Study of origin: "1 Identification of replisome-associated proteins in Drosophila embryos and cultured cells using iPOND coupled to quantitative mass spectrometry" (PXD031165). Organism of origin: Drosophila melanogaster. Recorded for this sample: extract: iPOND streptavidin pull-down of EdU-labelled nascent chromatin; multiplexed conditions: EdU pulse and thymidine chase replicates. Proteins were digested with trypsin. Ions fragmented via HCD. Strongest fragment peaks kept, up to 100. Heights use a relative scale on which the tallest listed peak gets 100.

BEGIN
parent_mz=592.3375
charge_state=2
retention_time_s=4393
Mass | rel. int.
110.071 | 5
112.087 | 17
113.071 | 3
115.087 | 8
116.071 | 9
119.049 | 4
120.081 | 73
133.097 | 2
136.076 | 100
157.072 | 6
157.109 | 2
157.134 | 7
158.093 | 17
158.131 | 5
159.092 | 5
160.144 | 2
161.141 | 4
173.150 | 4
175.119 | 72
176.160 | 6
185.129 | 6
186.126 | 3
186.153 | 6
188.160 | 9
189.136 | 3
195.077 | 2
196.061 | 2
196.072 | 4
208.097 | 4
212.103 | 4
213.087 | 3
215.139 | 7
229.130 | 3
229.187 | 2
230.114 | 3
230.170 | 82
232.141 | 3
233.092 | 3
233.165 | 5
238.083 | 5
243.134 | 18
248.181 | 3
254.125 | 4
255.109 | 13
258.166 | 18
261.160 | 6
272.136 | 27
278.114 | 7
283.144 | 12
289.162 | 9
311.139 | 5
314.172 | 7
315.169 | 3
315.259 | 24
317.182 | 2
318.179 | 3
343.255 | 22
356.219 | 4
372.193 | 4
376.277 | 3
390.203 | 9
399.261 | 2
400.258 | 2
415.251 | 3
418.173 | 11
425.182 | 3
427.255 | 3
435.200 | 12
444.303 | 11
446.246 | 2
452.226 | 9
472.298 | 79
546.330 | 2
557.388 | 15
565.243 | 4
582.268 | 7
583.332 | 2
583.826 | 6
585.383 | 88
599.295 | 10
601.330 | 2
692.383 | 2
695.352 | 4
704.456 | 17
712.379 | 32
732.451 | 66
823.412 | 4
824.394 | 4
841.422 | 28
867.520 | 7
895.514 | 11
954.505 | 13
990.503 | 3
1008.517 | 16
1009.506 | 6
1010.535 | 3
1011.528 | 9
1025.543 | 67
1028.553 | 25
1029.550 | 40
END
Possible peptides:
1. (tmt)-IELFYNR [0.99]
Modified residues: a TMT 6/10/11-plex tag on the N-terminus
Formula: C53[13C]4H87N12[15N]O14
Monoisotopic mass: 1182.6600 Da
Mass error: +0.4 ppm
Explained intensity: 70%
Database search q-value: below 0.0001
Order not shown by the fragments: none
Peak annotations:
175.119: y1
289.162: y2
452.226: y3
599.295: y4
712.379: y5
841.422: y6
343.255: b1
472.298: b2
585.383: b3
732.451: b4
895.514: b5
157.109: y1-H2O
158.093: y1-NH3
272.136: y2-NH3
435.200: y3-NH3
582.268: y4-NH3
695.352: y5-NH3
823.412: y6-H2O
824.394: y6-NH3
315.259: a1
444.303: a2
557.388: a3
704.456: a4
867.520: a5
583.332: precursor-H2O²⁺
583.826: precursor-NH3²⁺
215.139: internal-EL-CO
233.165: internal-LF-CO
243.134: internal-EL
261.160: internal-LF
278.114: internal-YN
283.144: internal-FY-CO
311.139: internal-FY
372.193: internal-ELF-H2O
390.203: internal-ELF
425.182: internal-FYN
112.087: immonium R-NH3
120.081: immonium F
136.076: immonium Y
230.170: tag ion